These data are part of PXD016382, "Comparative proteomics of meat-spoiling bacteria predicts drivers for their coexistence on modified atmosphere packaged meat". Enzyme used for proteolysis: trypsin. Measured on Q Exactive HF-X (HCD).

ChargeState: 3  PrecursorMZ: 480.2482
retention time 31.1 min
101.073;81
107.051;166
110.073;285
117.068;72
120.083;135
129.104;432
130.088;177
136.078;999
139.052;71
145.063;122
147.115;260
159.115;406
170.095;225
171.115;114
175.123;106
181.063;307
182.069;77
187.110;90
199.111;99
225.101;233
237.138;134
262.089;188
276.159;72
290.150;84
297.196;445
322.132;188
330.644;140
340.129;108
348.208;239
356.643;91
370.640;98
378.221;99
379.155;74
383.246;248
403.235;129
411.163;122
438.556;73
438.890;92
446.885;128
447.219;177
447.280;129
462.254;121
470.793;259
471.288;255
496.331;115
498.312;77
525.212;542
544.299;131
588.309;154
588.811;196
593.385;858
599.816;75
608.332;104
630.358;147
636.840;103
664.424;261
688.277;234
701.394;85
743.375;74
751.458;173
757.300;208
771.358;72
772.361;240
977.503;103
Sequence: SHDANYSAPLHVK
Chance of being right: 0.99
Competing matches: none
Modified residues: none; Theoretical neutral mass: 1437.7001 Da; Matched intensity: 52%; Neutral mass: 1437.723 Da; Residues whose order the peaks leave open: S1-H2, H11-V12
Peak labels:
  147.115 y1+
  383.246 y3+
  496.331 y4+
  593.385 y5+
  297.196 y5++
  664.424 y6+
  751.458 y7+
  225.101 b2+
  340.129 b3+
  411.163 b4+
  525.212 b5+
  688.277 b6+
  129.104 y1-H2O+
  130.088 y1-NH3+
  757.300 b7-H2O+
  379.155 b7-H2O++
  237.138 internal HV
  348.208 internal PLH
  447.280 internal PLHV
  110.073 immonium H
  136.078 immonium Y